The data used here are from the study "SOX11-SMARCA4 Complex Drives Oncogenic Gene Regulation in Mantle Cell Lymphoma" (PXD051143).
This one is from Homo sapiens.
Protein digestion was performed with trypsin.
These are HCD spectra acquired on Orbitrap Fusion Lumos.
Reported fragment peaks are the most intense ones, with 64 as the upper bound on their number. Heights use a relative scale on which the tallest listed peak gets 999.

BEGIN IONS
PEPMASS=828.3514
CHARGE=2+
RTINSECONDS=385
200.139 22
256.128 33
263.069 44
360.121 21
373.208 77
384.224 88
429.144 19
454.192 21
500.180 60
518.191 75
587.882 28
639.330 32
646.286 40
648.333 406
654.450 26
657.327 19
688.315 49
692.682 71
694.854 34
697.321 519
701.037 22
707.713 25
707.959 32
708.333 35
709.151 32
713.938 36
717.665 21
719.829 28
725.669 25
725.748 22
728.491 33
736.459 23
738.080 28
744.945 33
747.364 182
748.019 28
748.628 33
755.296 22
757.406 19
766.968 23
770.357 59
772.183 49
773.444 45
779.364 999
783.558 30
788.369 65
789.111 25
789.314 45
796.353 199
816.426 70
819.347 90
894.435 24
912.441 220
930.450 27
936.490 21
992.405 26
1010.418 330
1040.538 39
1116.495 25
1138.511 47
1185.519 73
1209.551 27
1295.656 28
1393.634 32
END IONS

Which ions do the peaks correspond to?
779.36 -> p-H3PO4++, 697.32 -> y13++, 648.33 -> y13-H3PO4++, 1010.42 -> y9, 912.44 -> y9-H3PO4, 796.35 -> p-CH4SO++, 819.35 -> p-H2O++, 384.22 -> internal PSAK, 373.21 -> y3, 518.19 -> b5, 1185.52 -> b12-H3PO4, 500.18 -> b5-H2O, 688.32 -> y13-H2O++, 1138.51 -> y10, 263.07 -> b2, 646.29 -> b6, 1040.54 -> y10-H3PO4, 256.13 -> internal PSA, 1393.63 -> y13, 1295.66 -> y13-H3PO4, 1209.55 -> y11, 992.41 -> y9-H2O, 1116.50 -> b11, 200.14 -> internal AK, 755.30 -> y6, 360.12 -> b3, 454.19 -> b5-CH4SO, 429.14 -> b4-H2O

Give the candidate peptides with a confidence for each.
M(+15.99)DPSAKPSASQS(+79.97)PEK
Estimated confidence: 95%
Close rivals: -

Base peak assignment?
m/z 779.364 is labelled p-H3PO4++, which refers to the whole peptide after loss of phosphoric acid.

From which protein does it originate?
Transcription factor SOX-11 (SOX11, P35716), residues 126 to 140.